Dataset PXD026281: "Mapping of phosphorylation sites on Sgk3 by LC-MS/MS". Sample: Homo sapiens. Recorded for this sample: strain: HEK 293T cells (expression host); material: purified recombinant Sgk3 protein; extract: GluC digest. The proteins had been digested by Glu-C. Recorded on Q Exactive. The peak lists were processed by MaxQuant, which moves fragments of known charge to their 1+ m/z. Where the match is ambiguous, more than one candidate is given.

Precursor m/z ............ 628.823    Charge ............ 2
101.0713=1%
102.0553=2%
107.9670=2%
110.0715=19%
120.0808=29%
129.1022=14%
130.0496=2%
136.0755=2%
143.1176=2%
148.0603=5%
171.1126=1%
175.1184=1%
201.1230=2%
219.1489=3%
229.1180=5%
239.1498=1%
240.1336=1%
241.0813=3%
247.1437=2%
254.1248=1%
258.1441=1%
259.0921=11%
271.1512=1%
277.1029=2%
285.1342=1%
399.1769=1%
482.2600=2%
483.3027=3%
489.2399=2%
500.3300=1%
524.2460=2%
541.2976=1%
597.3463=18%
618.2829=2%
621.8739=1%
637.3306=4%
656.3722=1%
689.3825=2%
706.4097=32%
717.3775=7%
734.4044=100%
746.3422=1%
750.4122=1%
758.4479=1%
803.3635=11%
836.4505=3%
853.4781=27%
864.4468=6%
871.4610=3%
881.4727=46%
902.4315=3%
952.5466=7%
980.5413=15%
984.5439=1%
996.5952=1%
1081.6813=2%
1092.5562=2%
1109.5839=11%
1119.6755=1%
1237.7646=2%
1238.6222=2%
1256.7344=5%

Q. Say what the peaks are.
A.
- y1, 148.0603
- y2, 277.1029
- b2, 271.1512
- b4, 483.3027
- b5, 597.3463
- b6, 734.4044
- b7, 881.4727
- b8, 980.5413
- b9, 1109.5839
- y1-H2O, 130.0496
- y2-H2O, 259.0921
- b2-NH3, 254.1248
- b6-NH3, 717.3775
- b7-NH3, 864.4468
- b8-NH3++, 482.2600
- b9-NH3, 1092.5562
- a6, 706.4097
- a7, 853.4781
- a8, 952.5466
- internal-VE-CO, 201.1230
- internal-FV-CO, 219.1489
- internal-VE, 229.1180
- internal-FV, 247.1437
- internal-HF, 285.1342
- internal-NHF, 399.1769
- Imm-E, 102.0553
- Imm-H, 110.0715
- Imm-F, 120.0808

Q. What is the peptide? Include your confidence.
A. NRLVNHFVEE 99%

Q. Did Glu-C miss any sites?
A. The peptide has 1, after E9.

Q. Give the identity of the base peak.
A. Identity of m/z 734.4044: b6 - the first 6 residues (NRLVNH), charge 1+.

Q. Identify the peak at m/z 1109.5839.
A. At m/z 1109.5839 the ion is b9, which denotes the first 9 residues (NRLVNHFVE), charge 1+.